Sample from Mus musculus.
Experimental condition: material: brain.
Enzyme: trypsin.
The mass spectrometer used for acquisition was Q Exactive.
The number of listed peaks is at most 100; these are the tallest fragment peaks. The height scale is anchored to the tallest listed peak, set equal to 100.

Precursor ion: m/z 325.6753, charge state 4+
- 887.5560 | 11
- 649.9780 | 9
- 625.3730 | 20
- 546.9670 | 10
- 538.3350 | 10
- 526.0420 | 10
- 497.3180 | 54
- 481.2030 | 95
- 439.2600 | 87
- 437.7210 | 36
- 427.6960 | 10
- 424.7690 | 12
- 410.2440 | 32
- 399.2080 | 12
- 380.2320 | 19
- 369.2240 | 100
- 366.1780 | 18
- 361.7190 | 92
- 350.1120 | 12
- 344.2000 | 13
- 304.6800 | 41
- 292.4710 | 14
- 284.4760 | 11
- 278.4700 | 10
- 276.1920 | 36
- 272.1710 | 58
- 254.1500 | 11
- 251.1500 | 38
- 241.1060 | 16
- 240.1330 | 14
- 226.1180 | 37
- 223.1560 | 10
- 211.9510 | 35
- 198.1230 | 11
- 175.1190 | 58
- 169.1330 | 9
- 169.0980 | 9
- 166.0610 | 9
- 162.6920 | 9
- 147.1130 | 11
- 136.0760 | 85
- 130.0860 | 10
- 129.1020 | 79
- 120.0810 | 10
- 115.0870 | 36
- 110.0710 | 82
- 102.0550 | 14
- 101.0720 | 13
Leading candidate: LHDDPPQKPPR
Probability correct: 0.99
Other candidates: none
Theoretical neutral mass: 1298.6731 Da; Precursor mass error: -0.8 ppm; Bonds covered: 9 of 10; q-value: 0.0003; Measured neutral mass: 1298.672 Da; Order not fixed by the main ion series: L1-H2
Peak labels:
y1	175.1190
y2	272.1710
y3	369.2240
y4	497.3180
y5	625.3730
y6++	361.7190
y7++	410.2440
b2	251.1500
b3	366.1780
b4	481.2030
b4++	241.1060
y5-NH3++	304.6800
a2	223.1560
PQ-CO internal	198.1230
PQ internal	226.1180
Imm-Q	101.0720
Imm-H	110.0710